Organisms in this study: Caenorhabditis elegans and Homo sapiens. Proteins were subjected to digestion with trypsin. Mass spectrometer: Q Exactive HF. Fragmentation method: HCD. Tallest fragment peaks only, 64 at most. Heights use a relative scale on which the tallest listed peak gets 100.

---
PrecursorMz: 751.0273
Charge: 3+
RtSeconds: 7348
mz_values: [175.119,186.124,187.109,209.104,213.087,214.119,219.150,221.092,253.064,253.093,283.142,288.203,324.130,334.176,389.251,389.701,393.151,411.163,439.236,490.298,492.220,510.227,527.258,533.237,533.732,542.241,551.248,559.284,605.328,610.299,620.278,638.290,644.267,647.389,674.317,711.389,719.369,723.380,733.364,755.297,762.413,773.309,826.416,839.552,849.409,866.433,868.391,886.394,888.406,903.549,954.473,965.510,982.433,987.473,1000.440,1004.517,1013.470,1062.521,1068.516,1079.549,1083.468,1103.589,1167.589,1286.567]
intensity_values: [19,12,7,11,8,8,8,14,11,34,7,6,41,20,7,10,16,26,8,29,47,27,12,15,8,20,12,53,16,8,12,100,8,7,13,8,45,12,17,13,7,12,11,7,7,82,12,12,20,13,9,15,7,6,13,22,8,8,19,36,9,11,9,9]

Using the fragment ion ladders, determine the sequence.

With m/z 751.0273 and charge 3+, the precursor has a neutral mass of 2250.060 Da.

In the y series, reading runs from the C-terminus and begins at water plus a proton (19.018):
y1 175.119: +156.101 = R
y2 288.203: +113.084 = L/I
y3 389.251: +101.048 = T
y4 490.298: +101.047 = T
y5 605.328: +115.030 = D
y6 719.369: +114.041 = N
y7 866.433: +147.064 = F
y8 965.510: +99.077 = V
y9 1079.549: +114.039 = N
From the last y ion to the intact peptide (MH+): 1171.52 = residues not identified by this step

Series: b; read from: N-terminus; start: a proton (1.007):
b? 644.267: +643.260 = residues not identified by this step
b? 773.309: +129.042 = E
b? 886.394: +113.085 = L/I
b? 1000.440: +114.046 = N
b? 1286.567: +286.127 = residues not identified by this step

Between the cleavages of b 1000.440 and y 1079.549, by the precursor mass: 172.09 = a gap consistent with A + T

So far the sequence reads [643.260 Da]ELN[172.09 Da]NVFNDTTLR, with masses in place of the unread parts. Each L may be isoleucine.

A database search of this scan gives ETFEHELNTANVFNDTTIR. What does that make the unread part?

Gap 643.260 -> ETFEH (643.260)
Gap 172.09 -> TA (172.085)
Total: 2250.055 Da calculated, 2250.060 Da from the precursor.

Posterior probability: 99%
Peaks accounted for: 175.119 (y1) | 186.124 (y3-H2O^2) | 213.087 (b2-H2O) | 288.203 (y2) | 389.251 (y3) | 490.298 (y4) | 542.241 (b9-H2O^2) | 551.248 (b9^2) | 605.328 (y5) | 644.267 (b5) | 719.369 (y6) | 755.297 (b6-H2O) | 773.309 (b6) | 849.409 (y7-NH3) | 866.433 (y7) | 868.391 (b7-H2O) | 886.394 (b7) | 965.510 (y8) | 982.433 (b17^2) | 1000.440 (b8) | 1062.521 (y9-NH3) | 1079.549 (y9) | 1083.468 (b9-H2O) | 1286.567 (b11)